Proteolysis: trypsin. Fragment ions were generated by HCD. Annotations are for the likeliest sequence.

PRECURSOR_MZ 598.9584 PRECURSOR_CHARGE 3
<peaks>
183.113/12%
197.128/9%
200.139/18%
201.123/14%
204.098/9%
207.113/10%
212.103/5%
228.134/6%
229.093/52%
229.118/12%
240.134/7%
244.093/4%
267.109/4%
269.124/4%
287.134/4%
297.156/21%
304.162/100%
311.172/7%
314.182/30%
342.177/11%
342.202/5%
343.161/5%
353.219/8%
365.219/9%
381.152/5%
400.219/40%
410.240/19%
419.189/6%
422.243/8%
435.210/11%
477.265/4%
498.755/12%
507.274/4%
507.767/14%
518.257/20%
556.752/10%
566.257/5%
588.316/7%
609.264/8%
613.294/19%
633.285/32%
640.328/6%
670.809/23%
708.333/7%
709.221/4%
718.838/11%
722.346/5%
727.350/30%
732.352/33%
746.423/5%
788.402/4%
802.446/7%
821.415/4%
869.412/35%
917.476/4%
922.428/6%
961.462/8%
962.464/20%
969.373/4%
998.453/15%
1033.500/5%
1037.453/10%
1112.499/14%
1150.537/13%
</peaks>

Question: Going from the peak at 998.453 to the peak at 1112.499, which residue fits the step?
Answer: The match is asparagine (N): gap 114.046, residue mass 114.043.

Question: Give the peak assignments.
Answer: y_2+ +ER 304.162, y_3+ +D 419.189, y_4+ +V 518.257, y_5+ +D 633.285, y_6+ +V 732.352, y_7+ +H 869.412, y_7++ 435.210, y_8+ +E 998.453, y_9+ +N 1112.499, y_9++ 556.752, y_10++ +L 613.294, y_11++ +D 670.809, y_12++ +L 727.350, b_3+ +GGN 229.093, b_4+ +I 342.177, y_2-NH3+ 287.134, y_12-NH3++ 718.838, a_4+ 314.182, int(NI-CO) 200.139, int(LD-CO) 201.123, int(NI) 228.134, int(LD) 229.118, int(NE) 244.093, int(EH) 267.109, int(ILD) 342.202, int(DLN) 343.161, int(NEH) 381.152

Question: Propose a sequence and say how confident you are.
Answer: {"GGNILDLNEHVDVDER": "99%"}

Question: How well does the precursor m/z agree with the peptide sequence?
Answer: The m/z should be 598.9587 in theory, so the error is -0.6 ppm.

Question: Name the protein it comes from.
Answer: Formyltetrahydrofolate deformylase (purU, Q8KBG2), residues 34 to 49.